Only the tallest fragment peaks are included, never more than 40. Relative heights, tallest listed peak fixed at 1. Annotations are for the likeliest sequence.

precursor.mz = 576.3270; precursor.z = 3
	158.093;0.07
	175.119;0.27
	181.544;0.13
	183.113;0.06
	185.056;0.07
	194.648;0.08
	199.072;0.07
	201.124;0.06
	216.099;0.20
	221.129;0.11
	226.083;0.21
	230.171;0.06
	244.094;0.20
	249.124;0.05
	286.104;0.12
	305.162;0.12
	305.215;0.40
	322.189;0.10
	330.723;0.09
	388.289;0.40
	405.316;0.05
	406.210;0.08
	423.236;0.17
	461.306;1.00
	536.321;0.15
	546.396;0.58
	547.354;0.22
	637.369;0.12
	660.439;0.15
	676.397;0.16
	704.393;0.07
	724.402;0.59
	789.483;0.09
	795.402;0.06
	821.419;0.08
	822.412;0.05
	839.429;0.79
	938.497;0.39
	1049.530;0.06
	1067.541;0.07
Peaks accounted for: 175.119: y1 +R, 322.189: y2 +F, 423.236: y3 +T, 536.321: y4 +L, 637.369: y5 +T, 724.402: y6 +S, 839.429: y7 +D, 938.497: y8 +V, 1067.541: y9 +E, 546.396: b2 +IK[TMTpro], 660.439: b3 +N, 330.723: b3²⁺, 789.483: b4 +E, 158.093: y1-NH3, 305.162: y2-NH3, 406.210: y3-NH3, 821.419: y7-H2O, 1049.530: y9-H2O, 216.099: internal NE-CO, 221.129: internal TF-CO, 226.083: internal NE-H2O, 244.094: internal NE, 249.124: internal TF, 547.354: internal K[TMTpro]N, 676.397: internal K[TMTpro]NE, 305.215: tag ion
Rank 1: IK[TMTpro]NEVDSTLTFR (prob. 99%)
PTMs: a TMTpro tag on K2 | Elemental formula: C70[13C]7H128N18[15N]2O24 | Calculated mass: 1725.9586 Da | Mass error: +0.3 ppm | Intensity explained: 71% | Protein: Succinate dehydrogenase [ubiquinone] iron-sulfur subunit, mitochondrial (Sdhb, Q9CQA3) | Order not shown by the fragments: I1-K2

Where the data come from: The sample derives from Mus musculus. The study asks whether chronic fluoxetine treatment in young adulthood changes the synaptic proteome of the cerebral cortex in the Ts65Dn Down syndrome mouse model compared with euploid littermates. Male trisomic and euploid mice received fluoxetine or water from 28 to 88 days of age (4 per group), and synaptic fractions were compared by multiplexed quantitative proteomics. Conditions of this sample: strain: Ts65Dn x B6C3F1 offspring; material: cerebral cortex synaptic fraction; extract: Triton-insoluble synaptic fraction. The proteins underwent trypsin digestion. Data were collected on Orbitrap Fusion.